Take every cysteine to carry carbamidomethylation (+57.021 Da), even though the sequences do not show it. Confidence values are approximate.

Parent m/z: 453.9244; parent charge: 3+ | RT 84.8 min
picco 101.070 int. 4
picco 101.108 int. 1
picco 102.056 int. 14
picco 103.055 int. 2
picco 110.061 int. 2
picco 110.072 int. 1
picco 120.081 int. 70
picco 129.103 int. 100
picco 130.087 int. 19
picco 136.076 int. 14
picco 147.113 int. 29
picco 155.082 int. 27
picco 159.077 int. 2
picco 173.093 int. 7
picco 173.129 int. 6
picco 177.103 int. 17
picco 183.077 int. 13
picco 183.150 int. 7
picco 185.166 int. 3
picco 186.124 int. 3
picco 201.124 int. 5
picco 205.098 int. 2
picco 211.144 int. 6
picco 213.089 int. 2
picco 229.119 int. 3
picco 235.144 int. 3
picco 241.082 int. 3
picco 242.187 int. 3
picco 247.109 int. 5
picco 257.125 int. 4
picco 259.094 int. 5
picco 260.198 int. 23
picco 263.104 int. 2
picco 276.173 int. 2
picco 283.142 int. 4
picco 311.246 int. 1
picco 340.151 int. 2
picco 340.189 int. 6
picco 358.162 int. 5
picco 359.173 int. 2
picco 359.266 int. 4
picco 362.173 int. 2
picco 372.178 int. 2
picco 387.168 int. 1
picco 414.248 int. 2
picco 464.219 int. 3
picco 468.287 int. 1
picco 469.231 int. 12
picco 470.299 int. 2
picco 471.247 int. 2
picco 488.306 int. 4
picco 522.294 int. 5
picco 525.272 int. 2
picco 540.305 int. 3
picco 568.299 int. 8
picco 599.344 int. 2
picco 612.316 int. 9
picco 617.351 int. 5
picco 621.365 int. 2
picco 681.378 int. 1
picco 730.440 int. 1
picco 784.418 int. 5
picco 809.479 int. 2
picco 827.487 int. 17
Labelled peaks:
- y1, 147.113
- y2, 260.198
- y3, 359.266
- y4, 488.306
- y5, 617.351
- y6, 730.440
- y7, 827.487
- y7^2, 414.248
- y1-H2O, 129.103
- y1-NH3, 130.087
- y2-H2O, 242.187
- y4-H2O, 470.299
- y5-H2O, 599.344
- y7-H2O, 809.479
- b2-H2O, 183.077
- b4-H2O, 387.168
- b6-H2O, 612.316
- a1, 102.056
- a2, 173.093
- int GF-CO, 177.103
- int PL-CO, 183.150
- int EV-CO, 201.124
- int GF, 205.098
- int PL, 211.144
- int EV, 229.119
- int EE-H2O, 241.082
- int EE, 259.094
- int FK, 276.173
- int EEV-H2O, 340.151
- int PLE, 340.189
- int EEV, 358.162
- int LEE, 372.178
- int PLEE, 469.231
- int LEEV, 471.247
- int PLEEV, 568.299
- imm. K, 101.108
- imm. F, 120.081
Proposed sequence: EAGFKPLEEVIK - 99%
Calculated monoisotopic mass: 1358.7446 Da
Precursor error: +5.0 ppm
Bonds covered: 7 of 11
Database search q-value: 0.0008
Protein match: M18 family aminopeptidase (HMPREF9195_00291, A0AA87NTB6)
Observed mass: 1358.751 Da

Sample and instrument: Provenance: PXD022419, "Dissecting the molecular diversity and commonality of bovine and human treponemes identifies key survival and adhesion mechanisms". Sample details: organism: Treponema sp. T19; material: cell pellet. Proteolysis was carried out with trypsin. Instrument: Q Exactive.